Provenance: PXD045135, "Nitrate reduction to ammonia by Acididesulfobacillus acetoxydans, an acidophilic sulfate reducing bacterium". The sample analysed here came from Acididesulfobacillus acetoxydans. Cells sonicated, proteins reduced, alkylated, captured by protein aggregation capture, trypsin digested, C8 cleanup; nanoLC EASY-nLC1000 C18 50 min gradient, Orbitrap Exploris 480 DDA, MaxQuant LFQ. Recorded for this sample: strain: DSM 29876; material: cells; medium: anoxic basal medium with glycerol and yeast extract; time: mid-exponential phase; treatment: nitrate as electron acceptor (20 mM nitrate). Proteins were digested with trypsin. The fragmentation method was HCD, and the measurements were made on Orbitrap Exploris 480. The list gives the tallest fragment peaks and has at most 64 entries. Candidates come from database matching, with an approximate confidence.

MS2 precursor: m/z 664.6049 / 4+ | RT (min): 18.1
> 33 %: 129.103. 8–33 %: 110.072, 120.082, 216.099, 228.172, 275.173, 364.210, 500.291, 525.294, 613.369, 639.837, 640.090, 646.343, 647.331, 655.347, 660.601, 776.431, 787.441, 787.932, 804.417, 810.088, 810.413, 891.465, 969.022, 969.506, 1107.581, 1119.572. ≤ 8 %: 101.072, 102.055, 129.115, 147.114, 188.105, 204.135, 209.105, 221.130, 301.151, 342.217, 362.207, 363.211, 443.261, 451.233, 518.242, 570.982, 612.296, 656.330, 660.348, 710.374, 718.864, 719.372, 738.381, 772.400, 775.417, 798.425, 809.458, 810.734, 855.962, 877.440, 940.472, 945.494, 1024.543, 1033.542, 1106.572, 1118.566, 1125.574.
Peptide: VKNTFEPEHPGTVISKDYIGPQAK [0.99]
Formula: C120H187N31O37
Monoisotopic mass: 2654.3704 Da
Mass error: +7.6 ppm
Matched intensity: 68%
Bond coverage: 16 of 23
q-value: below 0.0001
From protein: aspartate kinase (DEACI_2482, A0A8S0X623)
Residues: 281-304
Protein's organism: Acididesulfobacillus acetoxydans
Precursor neutral mass: 2654.390 Da
Order not fixed by the main ion series: P7-E8, P10-V13, S15-K16, P21-A23
Fragment annotation:
101.07 → Q immonium
102.06 → E immonium
110.07 → H immonium
120.08 → F immonium
129.10 → y1-H2O
147.11 → y1
188.11 → internal NT-CO
216.10 → internal NT
228.17 → b2
342.22 → b3
443.26 → b4
500.29 → y5
518.24 → internal PEHPG
525.29 → y15+++
570.98 → y16+++
613.37 → y6
639.84 → y23++++
640.09 → y23++++ iso1
646.34 → y18+++
660.35 → p-NH3++++
660.60 → p-NH3++++ iso1
718.86 → b13++
719.37 → b6
738.38 → b20+++
775.42 → b14++
776.43 → y7
787.44 → y15++
798.43 → b7-H2O
810.09 → y22+++
810.41 → b15-NH3++
855.96 → y16++
891.47 → y8
940.47 → b17++
969.02 → y18++
1024.54 → y19-H2O++
1033.54 → y19++
1106.57 → y10